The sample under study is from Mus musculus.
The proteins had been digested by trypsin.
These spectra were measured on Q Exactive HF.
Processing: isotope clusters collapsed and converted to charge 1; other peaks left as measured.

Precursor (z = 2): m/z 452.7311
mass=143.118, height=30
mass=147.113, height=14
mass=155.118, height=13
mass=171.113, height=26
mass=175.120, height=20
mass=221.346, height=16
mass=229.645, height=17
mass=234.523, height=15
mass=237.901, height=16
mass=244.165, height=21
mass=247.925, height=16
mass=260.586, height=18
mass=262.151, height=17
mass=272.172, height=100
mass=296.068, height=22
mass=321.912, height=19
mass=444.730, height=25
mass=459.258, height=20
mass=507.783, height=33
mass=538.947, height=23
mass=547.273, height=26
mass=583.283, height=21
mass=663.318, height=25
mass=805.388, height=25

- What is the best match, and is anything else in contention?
  VAANM(+15.99)SAPK
P(correct): 99%

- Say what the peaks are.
  143.12 a2, 147.11 y1, 171.11 b2, 244.17 y2, 663.32 y6, 805.39 y8